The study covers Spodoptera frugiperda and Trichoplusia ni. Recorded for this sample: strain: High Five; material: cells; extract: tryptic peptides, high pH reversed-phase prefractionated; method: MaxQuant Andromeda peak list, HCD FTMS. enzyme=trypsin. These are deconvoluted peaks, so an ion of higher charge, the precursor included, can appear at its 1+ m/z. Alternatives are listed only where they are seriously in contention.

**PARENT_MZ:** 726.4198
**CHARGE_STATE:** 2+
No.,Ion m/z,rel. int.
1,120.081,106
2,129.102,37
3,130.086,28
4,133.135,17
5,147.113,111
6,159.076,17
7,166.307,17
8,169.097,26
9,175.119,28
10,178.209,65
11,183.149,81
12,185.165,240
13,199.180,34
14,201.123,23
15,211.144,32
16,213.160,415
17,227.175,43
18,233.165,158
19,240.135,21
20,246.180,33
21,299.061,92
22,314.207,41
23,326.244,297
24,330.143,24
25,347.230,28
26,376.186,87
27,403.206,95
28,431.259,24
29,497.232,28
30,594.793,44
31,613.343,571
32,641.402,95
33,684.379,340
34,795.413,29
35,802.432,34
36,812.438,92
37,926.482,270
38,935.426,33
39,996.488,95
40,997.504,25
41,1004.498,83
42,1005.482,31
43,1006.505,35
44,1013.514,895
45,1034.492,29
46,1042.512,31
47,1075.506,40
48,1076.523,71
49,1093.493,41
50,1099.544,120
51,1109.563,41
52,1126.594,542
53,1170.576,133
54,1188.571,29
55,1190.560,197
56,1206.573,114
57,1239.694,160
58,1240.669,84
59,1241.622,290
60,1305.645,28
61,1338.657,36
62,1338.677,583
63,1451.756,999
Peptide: LVILSNQAPIGNGR - 99%
Theoretical neutral mass: 1450.8256 Da; Error: -0.4 ppm; Explained intensity: 50%; Backbone bonds with an ion: 9 of 13; Neutral mass: 1450.825 Da
Assignments:
  175.12 y1
  403.21 y4
  613.34 y6
  684.38 y7
  812.44 y8
  926.48 y9
  1013.51 y10
  1126.59 y11
  213.16 b2
  326.24 b3
  795.41 y8-17
  996.49 y10-17
  1109.56 y11-17
  185.17 a2
  169.10 internal AP
  183.15 internal PI-28
  199.18 internal IL-28
  201.12 internal LS
  211.14 internal PI
  227.18 internal IL
  314.21 internal ILS
  330.14 internal SNQ